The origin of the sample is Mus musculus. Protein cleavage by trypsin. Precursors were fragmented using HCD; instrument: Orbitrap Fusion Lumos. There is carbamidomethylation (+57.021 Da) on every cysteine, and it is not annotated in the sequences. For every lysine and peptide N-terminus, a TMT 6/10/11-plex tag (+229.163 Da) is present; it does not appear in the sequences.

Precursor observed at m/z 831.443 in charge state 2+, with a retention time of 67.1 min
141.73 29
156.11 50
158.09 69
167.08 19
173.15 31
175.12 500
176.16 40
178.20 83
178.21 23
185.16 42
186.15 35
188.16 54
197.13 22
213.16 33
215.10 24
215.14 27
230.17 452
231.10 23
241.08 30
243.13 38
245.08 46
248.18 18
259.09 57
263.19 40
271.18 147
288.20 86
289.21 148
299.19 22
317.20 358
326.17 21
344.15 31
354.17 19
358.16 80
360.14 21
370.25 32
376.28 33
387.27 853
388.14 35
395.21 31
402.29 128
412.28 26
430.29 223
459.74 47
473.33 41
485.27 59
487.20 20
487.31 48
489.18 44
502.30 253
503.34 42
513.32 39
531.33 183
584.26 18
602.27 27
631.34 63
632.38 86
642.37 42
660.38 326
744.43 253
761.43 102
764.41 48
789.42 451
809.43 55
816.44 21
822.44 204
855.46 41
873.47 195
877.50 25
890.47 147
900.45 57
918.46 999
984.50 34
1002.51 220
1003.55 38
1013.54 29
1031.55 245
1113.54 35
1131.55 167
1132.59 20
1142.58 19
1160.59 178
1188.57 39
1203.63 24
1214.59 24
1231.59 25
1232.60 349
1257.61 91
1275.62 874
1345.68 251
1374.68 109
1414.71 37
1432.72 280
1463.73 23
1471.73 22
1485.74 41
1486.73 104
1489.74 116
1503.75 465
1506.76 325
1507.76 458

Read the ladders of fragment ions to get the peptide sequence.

The precursor ion at m/z 831.443 carries charge 2+, so its neutral mass is 1660.871 Da.

Series: y; read from: C-terminus; start: water plus a proton (19.018):
y1 175.12: +156.10 = R
y2 288.20: +113.08 = L/I
y3 387.27: +99.07 = V
y4 502.30: +115.03 = D
y5 631.34: +129.04 = E
y6 744.43: +113.09 = L/I
y7 873.47: +129.04 = E
y8 1002.51: +129.04 = E
y9 1131.55: +129.04 = E
y10 1232.60: +101.05 = T
y11 1345.68: +113.08 = L/I
Gap from the last y ion to MH+: 316.20 = S with the terminal +229.16

The b series is read from the N-terminus and starts from a proton (1.007):
b1 317.20: +316.19 = S with the terminal +229.16
b2 430.29: +113.09 = L/I
b3 531.33: +101.04 = T
b4 660.38: +129.05 = E
b5 789.42: +129.04 = E
b6 918.46: +129.04 = E
b7 1031.55: +113.09 = L/I
b8 1160.59: +129.04 = E
b9 1275.62: +115.03 = D
b10 1374.68: +99.06 = V
Step from the final b ion to the whole peptide (MH+ - H2O): 269.19 = a gap that fits L/I + R (order open)

Peptide matched to the spectrum: SLTEEEIEDVLR, computed mass 1660.872 Da. Note that the steps do not separate L from I.

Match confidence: confident
What each peak is: y1-NH3 = 158.09, y1 = 175.12, internal VL-CO = 185.16, internal LT-H2O = 197.13, internal VL = 213.16, internal DV = 215.10, internal LT = 215.14, cleaved tag = 230.17, internal TE = 231.10, internal EE-H2O = 241.08, internal EI = 243.13, internal ED = 245.08, internal EE = 259.09, y2-NH3 = 271.18, y2 = 288.20, a1 = 289.21, b1 = 317.20, internal EDV = 344.15, internal IED = 358.16, internal TEE = 360.14, y3-NH3 = 370.25, y3 = 387.27, internal EEE = 388.14, a2 = 402.29, b2-H2O = 412.28, b2 = 430.29, y4-NH3 = 485.27, internal EIED = 487.20, internal TEEE = 489.18, y4 = 502.30, a3 = 503.34, b3-H2O = 513.32, b3 = 531.33, y5 = 631.34, a4 = 632.38, b4-H2O = 642.37, b4 = 660.38, y6 = 744.43, a5 = 761.43, b5 = 789.42, precursor-H2O 2+ = 822.44, y7-H2O = 855.46, y7 = 873.47, a6 = 890.47, b6-H2O = 900.45, b6 = 918.46, y8-H2O = 984.50, y8 = 1002.51, a7 = 1003.55, b7-H2O = 1013.54, b7 = 1031.55, y9-H2O = 1113.54, y9 = 1131.55, b8-H2O = 1142.58, b8 = 1160.59, y10-H2O = 1214.59, y10 = 1232.60, b9-H2O = 1257.61, b9 = 1275.62, y11 = 1345.68, b10 = 1374.68